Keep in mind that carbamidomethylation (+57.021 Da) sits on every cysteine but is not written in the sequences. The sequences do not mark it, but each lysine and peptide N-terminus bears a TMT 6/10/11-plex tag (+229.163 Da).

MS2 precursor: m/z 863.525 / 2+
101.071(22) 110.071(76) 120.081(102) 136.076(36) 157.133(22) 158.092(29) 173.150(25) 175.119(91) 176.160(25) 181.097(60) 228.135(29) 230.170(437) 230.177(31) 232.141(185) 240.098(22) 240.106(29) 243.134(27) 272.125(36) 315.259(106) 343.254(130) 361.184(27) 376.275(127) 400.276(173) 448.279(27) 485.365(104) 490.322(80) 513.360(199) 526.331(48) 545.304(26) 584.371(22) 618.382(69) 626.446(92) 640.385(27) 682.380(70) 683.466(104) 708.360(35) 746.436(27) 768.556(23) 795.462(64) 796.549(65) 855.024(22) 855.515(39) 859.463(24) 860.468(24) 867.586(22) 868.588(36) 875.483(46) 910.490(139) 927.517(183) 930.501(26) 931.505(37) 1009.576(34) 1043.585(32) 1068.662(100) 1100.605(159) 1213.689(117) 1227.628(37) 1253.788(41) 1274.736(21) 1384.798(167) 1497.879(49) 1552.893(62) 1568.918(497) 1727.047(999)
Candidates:
1. LGLLGLANSLAIEGR [0.99]
Intensity explained: 39%
Cleavages seen: 12 of 14
Order not shown by the fragments: N8-S9, A11-I12
Ion assignments: 158.092 -> y1-17, 175.119 -> y1, 230.170 -> cleaved tag, 232.141 -> y2, 315.259 -> a1, 343.254 -> b1, 361.184 -> y3, 400.276 -> b2, 485.365 -> a3, 513.360 -> b3, 545.304 -> y5, 626.446 -> b4, 683.466 -> b5, 768.556 -> a6, 796.549 -> b6, 859.463 -> y8, 860.468 -> y8 isotope, 867.586 -> b7, 930.501 -> y9, 1043.585 -> y10, 1068.662 -> b9, 1100.605 -> y11, 1213.689 -> y12

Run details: The sample was obtained from Homo sapiens. Conditions of this sample: material: esophageal biopsy; multiplexed: Barrett's esophagus, paired adjacent normal and non-Barrett's control biopsies. The protein sample was treated with trypsin for digestion. Tandem mass spectra were obtained on Q Exactive HF-X. Where isotope peaks gave a fragment's charge, it was converted to its singly charged m/z.